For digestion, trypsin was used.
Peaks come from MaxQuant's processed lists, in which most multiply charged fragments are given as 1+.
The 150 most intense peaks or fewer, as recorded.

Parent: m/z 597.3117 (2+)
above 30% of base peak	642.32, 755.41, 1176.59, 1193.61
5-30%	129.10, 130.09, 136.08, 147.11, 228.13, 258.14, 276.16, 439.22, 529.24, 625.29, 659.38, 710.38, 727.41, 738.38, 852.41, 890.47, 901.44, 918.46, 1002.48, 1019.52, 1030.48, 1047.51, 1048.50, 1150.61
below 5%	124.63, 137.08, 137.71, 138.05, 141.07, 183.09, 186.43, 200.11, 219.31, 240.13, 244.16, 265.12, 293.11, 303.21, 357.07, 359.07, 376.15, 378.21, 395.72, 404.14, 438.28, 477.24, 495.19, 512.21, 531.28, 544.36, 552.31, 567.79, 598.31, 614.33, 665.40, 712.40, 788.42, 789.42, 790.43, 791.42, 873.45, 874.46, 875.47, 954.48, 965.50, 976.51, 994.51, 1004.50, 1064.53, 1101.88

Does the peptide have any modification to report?
Yes, list carbamylation on the N-terminus.

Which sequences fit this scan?
[Carbamyl]-RAEEIIYEK - 0.85; alternatively none of these - 0.15

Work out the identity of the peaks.
- 147.11: y1
- 276.16: y2
- 439.22: y3
- 552.31: y4
- 994.51: y8
- 200.11: b1
- 529.24: b4
- 642.32: b5
- 755.41: b6
- 378.21: b6(2+)
- 918.46: b7
- 1047.51: b8
- 129.10: y1-H2O
- 130.09: y1-NH3
- 258.14: y2-H2O
- 976.51: y8-H2O
- 512.21: b4-NH3
- 738.38: b6-NH3
- 901.44: b7-NH3
- 1030.48: b8-NH3
- 614.33: a5
- 727.41: a6
- 890.47: a7
- 1019.52: a8
- 1193.61: precursor
- 265.12: YE-CO internal
- 293.11: YE internal
- 136.08: imm Y
- 137.08: imm Y iso1